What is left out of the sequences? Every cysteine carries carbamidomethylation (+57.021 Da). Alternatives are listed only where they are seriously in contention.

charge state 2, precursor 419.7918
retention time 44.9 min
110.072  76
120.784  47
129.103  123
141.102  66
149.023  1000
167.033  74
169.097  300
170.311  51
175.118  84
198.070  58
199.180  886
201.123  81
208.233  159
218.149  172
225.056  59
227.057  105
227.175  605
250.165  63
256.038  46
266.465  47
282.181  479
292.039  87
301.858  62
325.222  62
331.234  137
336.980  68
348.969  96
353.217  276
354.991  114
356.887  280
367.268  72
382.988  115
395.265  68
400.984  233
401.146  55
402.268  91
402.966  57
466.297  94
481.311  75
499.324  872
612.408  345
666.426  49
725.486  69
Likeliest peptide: LLIPALAK
Estimated confidence: almost certain, 99%
Modifications: none
Formula: C41H75N9O9
Theoretical neutral mass: 837.5688 Da
Cleavages seen: 6 of 7
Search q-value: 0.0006
Precursor neutral mass: 837.569 Da
Order not shown by the fragments: A7-K8
Labelled peaks: y2 218.149, y3 331.234, y4 402.268, y5 499.324, y5(2+) 250.165, y6 612.408, y7 725.486, b2 227.175, y1-H2O 129.103, y2-NH3 201.123, a2 199.180, int. PA-CO 141.102, int. PA 169.097, int. IPA 282.181, int. PALA 353.217, int. LIPA 395.265

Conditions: Protease used: trypsin. Instrument and fragmentation method: Q Exactive, HCD.